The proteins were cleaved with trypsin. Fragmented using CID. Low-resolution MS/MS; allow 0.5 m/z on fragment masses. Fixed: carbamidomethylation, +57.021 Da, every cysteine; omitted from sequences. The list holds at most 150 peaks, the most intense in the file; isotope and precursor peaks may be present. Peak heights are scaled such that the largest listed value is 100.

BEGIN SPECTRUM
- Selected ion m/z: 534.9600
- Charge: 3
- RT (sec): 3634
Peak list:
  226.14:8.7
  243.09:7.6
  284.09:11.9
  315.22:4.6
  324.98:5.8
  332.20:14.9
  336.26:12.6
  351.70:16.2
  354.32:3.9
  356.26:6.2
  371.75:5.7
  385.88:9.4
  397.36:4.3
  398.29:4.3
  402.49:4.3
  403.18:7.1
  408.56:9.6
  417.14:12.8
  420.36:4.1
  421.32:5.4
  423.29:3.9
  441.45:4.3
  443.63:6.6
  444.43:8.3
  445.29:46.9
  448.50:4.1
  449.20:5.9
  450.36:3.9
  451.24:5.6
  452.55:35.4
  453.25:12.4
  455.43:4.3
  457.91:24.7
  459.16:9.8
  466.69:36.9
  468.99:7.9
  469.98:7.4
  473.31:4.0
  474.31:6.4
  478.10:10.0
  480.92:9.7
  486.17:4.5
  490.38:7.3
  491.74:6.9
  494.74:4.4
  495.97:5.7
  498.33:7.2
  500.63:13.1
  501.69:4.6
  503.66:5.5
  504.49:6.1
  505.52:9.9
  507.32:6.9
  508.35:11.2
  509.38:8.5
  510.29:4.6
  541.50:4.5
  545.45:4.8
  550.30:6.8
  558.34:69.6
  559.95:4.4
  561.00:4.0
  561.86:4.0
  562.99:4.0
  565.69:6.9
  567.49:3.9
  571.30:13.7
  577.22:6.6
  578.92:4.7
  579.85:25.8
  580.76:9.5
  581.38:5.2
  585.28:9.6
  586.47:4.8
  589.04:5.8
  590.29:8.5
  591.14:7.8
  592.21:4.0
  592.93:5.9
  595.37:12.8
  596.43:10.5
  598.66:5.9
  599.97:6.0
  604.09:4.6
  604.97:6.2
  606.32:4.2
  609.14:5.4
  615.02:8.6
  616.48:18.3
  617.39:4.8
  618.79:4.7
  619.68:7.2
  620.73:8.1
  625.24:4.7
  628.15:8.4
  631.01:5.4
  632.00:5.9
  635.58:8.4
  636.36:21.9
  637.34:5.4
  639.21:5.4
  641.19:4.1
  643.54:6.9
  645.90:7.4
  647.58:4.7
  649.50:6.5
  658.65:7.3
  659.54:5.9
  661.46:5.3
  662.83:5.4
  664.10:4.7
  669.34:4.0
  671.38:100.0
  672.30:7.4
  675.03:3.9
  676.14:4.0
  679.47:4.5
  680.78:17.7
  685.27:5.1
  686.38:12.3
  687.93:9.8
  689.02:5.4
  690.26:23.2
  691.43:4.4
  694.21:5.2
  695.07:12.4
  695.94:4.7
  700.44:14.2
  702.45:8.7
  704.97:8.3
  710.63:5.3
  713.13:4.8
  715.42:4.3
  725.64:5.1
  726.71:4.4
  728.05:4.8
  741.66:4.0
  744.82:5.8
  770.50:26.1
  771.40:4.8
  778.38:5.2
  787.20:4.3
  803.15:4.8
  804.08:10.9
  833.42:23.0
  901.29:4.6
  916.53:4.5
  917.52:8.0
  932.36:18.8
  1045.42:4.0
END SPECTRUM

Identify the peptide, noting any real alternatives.
* NKPADCFVLILQGK | 99%

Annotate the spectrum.
226.14 is b2-NH3; 243.09 is b2; 332.20 is y3; 336.26 is y6(2+); 385.88 is y7(2+); 417.14 is b7(2+); 445.29 is y4; 457.91 is b8-H2O(2+); 459.16 is y8(2+); 466.69 is b8(2+); 508.35 is b5-H2O; 558.34 is y5; 579.85 is b10(2+); 636.36 is b11(2+); 671.38 is y6; 672.30 is y6 isotope; 680.78 is y12(2+); 686.38 is b6; 700.44 is b12(2+); 770.50 is y7; 771.40 is y7 isotope; 833.42 is b7; 932.36 is b8; 1045.42 is b9

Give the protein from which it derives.
Metal transporter CNNM4 (Cnnm4, Q69ZF7, Mus musculus), residues 603 to 616.

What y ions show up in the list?
y3, y4, y5, y6, y7, y8 and y12.

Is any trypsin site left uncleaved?
Count: 0.

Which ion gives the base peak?
The ion at m/z 671.38 is y6, corresponding to the last 6 residues (LILQGK), charge 1+.